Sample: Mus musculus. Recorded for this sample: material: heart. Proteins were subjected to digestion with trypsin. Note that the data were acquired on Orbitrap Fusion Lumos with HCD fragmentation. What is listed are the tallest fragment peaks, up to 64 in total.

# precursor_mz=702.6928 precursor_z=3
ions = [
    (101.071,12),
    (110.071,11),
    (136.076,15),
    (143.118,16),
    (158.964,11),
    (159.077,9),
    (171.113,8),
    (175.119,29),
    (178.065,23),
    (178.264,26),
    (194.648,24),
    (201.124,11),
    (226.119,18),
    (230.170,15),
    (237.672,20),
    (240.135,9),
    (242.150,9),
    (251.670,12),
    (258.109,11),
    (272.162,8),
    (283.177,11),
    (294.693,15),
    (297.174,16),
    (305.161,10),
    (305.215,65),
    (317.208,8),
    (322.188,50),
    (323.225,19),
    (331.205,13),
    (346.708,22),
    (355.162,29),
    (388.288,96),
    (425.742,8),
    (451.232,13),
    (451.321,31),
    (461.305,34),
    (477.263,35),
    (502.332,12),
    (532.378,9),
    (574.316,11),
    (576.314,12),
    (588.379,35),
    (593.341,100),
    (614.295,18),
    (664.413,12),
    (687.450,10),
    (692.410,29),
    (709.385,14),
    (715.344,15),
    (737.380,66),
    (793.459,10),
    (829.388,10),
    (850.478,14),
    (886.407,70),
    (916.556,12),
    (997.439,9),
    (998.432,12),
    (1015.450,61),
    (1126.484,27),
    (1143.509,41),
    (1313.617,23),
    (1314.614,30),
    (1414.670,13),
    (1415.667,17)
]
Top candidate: C[+57.0215]K[+304.2071]VTGLQEGNTYEFR
P(correct): 99%
Molecular formula: C85[13C]7H145N23[15N]2O29S
Share of listed intensity explained: 59%
Precursor neutral mass: 2105.057 Da
Peak labels: imm. Q (101.071); imm. Y (136.076); GL-CO internal (143.118); TG internal (159.077); GL internal (171.113); y1 (175.119); VT internal (201.124); y3++ (226.119); LQ internal (242.150); QE internal (258.109); TGL internal (272.162); b2++ (297.174); y2-NH3 (305.161); intact tag (305.215); y2 (322.188); b3++ (346.708); b5++ (425.742); y3 (451.232); K[+304.2071]V internal (532.378); b2-NH3 (576.314); b2 (593.341); y4 (614.295); a3 (664.413); b3 (692.410); y5 (715.344); b4 (793.459); y6 (829.388); b5 (850.478); y7 (886.407); y8-H2O (997.439); y8-NH3 (998.432); y8 (1015.450); y9-NH3 (1126.484); y9 (1143.509); y11 (1313.617); y11 iso1 (1314.614); y12 (1414.670); y12 iso1 (1415.667)